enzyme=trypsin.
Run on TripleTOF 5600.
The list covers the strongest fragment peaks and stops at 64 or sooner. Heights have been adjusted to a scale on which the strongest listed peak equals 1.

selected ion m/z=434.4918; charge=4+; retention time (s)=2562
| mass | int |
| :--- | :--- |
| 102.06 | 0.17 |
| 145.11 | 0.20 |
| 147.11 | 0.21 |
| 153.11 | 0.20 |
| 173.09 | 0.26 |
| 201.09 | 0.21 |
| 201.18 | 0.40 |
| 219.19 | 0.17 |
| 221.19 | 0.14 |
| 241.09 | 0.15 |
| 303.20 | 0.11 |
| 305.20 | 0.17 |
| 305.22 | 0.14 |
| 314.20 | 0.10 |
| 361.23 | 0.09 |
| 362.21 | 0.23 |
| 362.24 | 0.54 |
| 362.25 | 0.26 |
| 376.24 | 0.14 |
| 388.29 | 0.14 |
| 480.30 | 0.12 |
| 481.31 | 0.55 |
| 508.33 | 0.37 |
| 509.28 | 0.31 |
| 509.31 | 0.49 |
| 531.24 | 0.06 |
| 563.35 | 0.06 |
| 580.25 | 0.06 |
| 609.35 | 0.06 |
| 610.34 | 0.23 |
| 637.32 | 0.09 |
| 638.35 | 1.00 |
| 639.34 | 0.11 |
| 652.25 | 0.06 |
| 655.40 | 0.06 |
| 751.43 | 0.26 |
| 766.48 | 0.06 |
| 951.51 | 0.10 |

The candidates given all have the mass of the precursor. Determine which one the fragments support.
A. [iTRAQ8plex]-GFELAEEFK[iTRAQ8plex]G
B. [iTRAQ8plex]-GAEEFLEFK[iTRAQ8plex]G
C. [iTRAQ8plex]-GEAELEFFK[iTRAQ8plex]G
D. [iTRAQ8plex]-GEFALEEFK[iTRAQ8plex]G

Option A, [iTRAQ8plex]-GFELAEEFK[iTRAQ8plex]G. Matches (b and y ions) = 7 for A, 4 for B, 3 for C and 5 for D.

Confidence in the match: secure, 99%
Fragment matches: y_2+ 508.33, y_3+ 655.40, b_1+ 362.24, b_2+ 509.31, b_3+ 638.35, b_4+ 751.43, b_6+ 951.51, a_2+ 481.31, a_3+ 610.34, int AE-CO 173.09, int AE 201.09, imm E 102.06